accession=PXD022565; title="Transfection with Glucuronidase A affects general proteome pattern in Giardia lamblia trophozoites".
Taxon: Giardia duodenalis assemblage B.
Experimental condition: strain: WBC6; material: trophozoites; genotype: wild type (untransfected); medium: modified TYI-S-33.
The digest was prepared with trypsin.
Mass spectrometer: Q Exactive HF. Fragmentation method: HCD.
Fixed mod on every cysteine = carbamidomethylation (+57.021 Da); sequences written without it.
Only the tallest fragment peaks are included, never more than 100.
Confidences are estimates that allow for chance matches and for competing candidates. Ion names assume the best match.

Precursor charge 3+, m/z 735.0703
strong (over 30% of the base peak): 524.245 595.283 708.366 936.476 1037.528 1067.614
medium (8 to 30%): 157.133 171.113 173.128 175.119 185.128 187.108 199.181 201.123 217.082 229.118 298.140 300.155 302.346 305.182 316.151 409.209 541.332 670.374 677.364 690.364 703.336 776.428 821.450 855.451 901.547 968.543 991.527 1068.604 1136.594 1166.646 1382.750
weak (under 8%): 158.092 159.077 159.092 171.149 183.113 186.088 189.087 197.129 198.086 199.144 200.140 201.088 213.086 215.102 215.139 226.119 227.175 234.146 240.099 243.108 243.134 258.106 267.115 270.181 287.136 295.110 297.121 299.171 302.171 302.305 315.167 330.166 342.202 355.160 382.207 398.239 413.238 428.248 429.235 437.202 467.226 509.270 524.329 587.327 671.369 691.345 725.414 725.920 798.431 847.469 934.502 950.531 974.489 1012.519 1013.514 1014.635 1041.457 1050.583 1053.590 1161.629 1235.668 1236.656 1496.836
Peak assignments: 157.133: int. IA-28 | 158.092: y1-17 | 171.149: int. VV-28 | 173.128: int. VT-28 | 175.119: y1 | 183.113: b2-17 | 185.128: int. IA | 186.088: int. QG | 189.087: int. TD-28 | 199.144: int. VV | 199.181: int. LL-28 | 200.140: b2 | 201.123: int. VT | 215.139: int. LE-28 | 217.082: int. TD | 227.175: int. LL | 229.118: int. DL | 240.099: int. EQ-18 | 243.134: int. LE | 258.106: int. EQ | 270.181: int. GLV | 287.136: y2-17 | 298.140: y5^2 | 299.171: int. QGL | 315.167: b3 | 316.151: int. VTD | 330.166: int. TDI | 342.202: int. DLL | 398.239: int. QGLV | 428.248: b4 | 429.235: int. VTDI | 467.226: y3 | 524.245: y4 | 541.332: b5 | 595.283: y5 | 670.374: b6 | 690.364: y6-18 | 691.345: y6-17 | 708.366: y6 | 798.431: b7 | 821.450: y7 | 855.451: b8 | 936.476: y8 | 950.531: b18^2 | 968.543: b9 | 1037.528: y9 | 1050.583: b10-17 | 1067.614: b10 | 1136.594: y10 | 1235.668: y11 | 1382.750: b13
Leading candidate: AKDLLEQGLVVTDIIAGYER
Confidence: 99%
PTMs: none | Elemental formula: C98H163N25O32 | Calculated monoisotopic mass: 2202.1896 Da | Explained intensity: 68% | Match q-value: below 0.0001 | Precursor neutral mass: 2202.189 Da
Likely co-fragmented peptide: GIEITTGALGQGIGSAVGMALASK [z=3] - 171.113: b2 | 234.146: y2 | 300.155: b3 | 305.182: y3 | 413.238: b4 | 677.364: y7 | 776.428: y8 | 847.469: y9 | 934.502: y10 | 991.527: y11 | 1161.629: y13